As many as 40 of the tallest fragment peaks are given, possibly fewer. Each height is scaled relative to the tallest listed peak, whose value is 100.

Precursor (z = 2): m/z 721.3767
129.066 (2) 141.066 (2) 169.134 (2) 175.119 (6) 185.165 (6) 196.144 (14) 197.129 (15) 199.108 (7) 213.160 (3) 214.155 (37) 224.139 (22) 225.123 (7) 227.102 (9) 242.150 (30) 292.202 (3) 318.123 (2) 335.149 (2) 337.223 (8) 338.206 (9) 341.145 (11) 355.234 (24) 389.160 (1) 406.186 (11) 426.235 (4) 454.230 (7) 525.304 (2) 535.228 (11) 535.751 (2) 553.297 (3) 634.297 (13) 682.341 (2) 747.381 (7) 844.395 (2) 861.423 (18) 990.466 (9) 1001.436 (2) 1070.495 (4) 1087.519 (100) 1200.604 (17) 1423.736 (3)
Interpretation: QLLPENLVEAC(+57.02)R
Conf.: very strong, 99%
Modified residues: carbamidomethylation on C11 | Calculated mass: 1440.7395 Da | Mass error: -0.5 ppm | Matched intensity: 89% | Neutral mass: 1440.739 Da
Fragment matches: y_1+ at 175.12; internal-LV-CO at 185.17; internal-PE-CO at 199.11; internal-LV at 213.16; a_2+ at 214.16; b_2-H2O+ at 224.14; b_2-NH3+ at 225.12; internal-PE at 227.10; b_2+ at 242.15; y_2-NH3+ at 318.12; y_2+ at 335.15; b_3-H2O+ at 337.22; b_3-NH3+ at 338.21; internal-PEN at 341.15; b_3+ at 355.23; y_3-NH3+ at 389.16; y_3+ at 406.19; internal-LPEN at 454.23; y_4+ at 535.23; y_9-NH3++ at 535.75; internal-PENLV at 553.30; y_5+ at 634.30; internal-PENLVE at 682.34; y_6+ at 747.38; y_7-NH3+ at 844.40; y_7+ at 861.42; y_8+ at 990.47; y_9-NH3+ at 1070.50; y_9+ at 1087.52; y_10+ at 1200.60

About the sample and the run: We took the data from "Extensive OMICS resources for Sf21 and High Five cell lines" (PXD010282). Species listed for the study: Spodoptera frugiperda and Trichoplusia ni. Recorded for this sample: strain: Sf21; material: cells; extract: tryptic peptides, high pH reversed-phase prefractionated; method: MaxQuant Andromeda peak list, HCD FTMS. The peptides come from proteins digested with trypsin. Fragment m/z values are singly charged equivalents where a charge could be assigned, and as recorded otherwise.